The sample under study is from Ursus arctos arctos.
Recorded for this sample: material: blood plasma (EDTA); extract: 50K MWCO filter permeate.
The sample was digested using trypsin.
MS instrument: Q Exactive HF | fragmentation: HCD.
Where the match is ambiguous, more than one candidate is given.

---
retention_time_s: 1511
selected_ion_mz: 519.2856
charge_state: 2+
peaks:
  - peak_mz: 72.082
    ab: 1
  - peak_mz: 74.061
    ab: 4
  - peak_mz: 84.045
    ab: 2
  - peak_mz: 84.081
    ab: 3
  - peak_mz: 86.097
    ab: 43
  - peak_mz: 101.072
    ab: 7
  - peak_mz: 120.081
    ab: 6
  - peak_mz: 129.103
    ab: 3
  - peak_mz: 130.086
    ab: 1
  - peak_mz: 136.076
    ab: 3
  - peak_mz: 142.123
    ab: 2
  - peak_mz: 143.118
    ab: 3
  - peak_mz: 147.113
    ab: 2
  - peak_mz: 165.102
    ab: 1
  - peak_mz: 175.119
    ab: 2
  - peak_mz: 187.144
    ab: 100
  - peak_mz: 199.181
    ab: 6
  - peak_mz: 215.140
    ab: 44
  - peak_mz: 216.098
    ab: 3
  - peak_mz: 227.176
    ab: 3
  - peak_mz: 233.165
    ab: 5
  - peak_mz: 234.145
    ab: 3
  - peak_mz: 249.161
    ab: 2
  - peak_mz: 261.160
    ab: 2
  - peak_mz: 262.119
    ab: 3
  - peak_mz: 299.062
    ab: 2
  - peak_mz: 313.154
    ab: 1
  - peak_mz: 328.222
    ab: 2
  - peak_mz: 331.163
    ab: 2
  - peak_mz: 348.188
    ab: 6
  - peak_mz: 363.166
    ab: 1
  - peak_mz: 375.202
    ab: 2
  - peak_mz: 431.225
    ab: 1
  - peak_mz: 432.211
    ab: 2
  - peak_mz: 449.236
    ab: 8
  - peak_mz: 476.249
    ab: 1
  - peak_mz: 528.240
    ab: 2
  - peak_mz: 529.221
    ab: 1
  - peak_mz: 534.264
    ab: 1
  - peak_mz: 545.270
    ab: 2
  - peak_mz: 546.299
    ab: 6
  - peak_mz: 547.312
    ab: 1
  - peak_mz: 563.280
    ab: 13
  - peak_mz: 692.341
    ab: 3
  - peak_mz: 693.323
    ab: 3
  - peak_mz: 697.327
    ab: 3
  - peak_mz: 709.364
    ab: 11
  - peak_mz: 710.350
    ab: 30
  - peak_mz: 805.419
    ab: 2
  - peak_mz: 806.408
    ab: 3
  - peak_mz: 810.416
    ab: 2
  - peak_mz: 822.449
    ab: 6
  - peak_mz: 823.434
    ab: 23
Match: TLIFNTNSK (almost certain, 99%)
Error: +1.3 ppm
Cleavages seen: 7 of 8
Residues whose order the peaks leave open: T1-L2
Labelled peaks:
74.061: a1
84.081: immonium K-NH3
86.097: immonium L/I
120.081: immonium F
129.103: y1-H2O
130.086: y1-NH3
147.113: y1
187.144: a2
199.181: internal LI-CO
215.140: b2
216.098: internal NT
227.176: internal LI
233.165: internal IF-CO
234.145: y2
261.160: internal IF
262.119: internal FN
328.222: b3
331.163: y3-NH3
348.188: y3
363.166: internal FNT
375.202: internal IFN
431.225: y4-H2O
432.211: y4-NH3
449.236: y4
476.249: internal IFNT
545.270: y5-H2O
563.280: y5
692.341: y6-H2O
693.323: y6-NH3
710.350: y6
805.419: y7-H2O
806.408: y7-NH3
823.434: y7